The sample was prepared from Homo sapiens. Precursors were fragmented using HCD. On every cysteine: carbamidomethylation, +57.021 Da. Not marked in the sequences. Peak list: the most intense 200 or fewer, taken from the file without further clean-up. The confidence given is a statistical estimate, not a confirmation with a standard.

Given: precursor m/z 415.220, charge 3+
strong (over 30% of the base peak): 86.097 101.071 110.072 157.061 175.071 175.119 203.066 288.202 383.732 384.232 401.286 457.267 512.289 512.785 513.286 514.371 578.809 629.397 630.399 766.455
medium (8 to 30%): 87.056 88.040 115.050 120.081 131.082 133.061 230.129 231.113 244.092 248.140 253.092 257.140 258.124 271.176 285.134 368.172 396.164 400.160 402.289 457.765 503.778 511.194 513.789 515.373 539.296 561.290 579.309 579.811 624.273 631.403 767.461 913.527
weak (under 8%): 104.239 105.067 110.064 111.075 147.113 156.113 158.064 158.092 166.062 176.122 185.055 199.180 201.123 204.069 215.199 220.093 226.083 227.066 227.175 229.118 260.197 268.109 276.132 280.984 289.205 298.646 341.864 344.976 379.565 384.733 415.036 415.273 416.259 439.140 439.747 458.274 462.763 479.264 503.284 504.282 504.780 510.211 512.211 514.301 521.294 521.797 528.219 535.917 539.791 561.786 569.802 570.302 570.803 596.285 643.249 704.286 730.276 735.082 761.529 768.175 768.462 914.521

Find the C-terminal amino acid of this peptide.
Arginine (R).

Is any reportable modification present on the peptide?
No, none.

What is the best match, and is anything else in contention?
- SDQFHDILIR | 99%

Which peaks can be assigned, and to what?
86.10 = imm L/I, 88.04 = imm D, 101.07 = imm Q, 110.07 = imm H, 111.08 = imm H+i, 120.08 = imm F, 158.09 = y1-NH3, 175.07 = a2, 175.12 = y1, 176.12 = y1+i, 185.06 = b2-H2O, 199.18 = IL-CO internal, 201.12 = DI-CO internal, 203.07 = b2, 204.07 = b2+i, 227.18 = IL internal, 229.12 = DI internal, 244.09 = DQ internal, 248.14 = QF-CO internal, 253.09 = HD internal, 257.14 = FH-CO internal, 271.18 = y2-NH3, 276.13 = QF internal, 285.13 = FH internal, 288.20 = y2, 289.21 = y2+i, 383.73 = y6^2, 384.23 = y6^2+i, 384.73 = y6^2+2i, 400.16 = FHD internal, 401.29 = y3, 402.29 = y3+i, 457.27 = y7^2, 457.77 = y7^2+i, 479.26 = HDIL internal, 512.29 = y8-H2O^2, 512.79 = y8-NH3^2, 513.29 = y8-NH3^2+i, 513.79 = y8-NH3^2+2i, 514.37 = y4, 515.37 = y4+i, 521.29 = y8^2, 521.80 = y8^2+i, 528.22 = DQFH internal, 569.80 = y9-H2O^2, 578.81 = y9^2, 579.31 = y9^2+i, 579.81 = y9^2+2i, 629.40 = y5, 630.40 = y5+i, 631.40 = y5+2i, 730.28 = b6, 766.46 = y6, 767.46 = y6+i, 768.46 = y6+2i, 913.53 = y7

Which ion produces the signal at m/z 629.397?
The m/z 629.397 peak is y5, meaning the last 5 residues (DILIR), charge 1+.

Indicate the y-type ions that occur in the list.
y1, y2, y3, y4, y5, y6, y7, y8 and y9.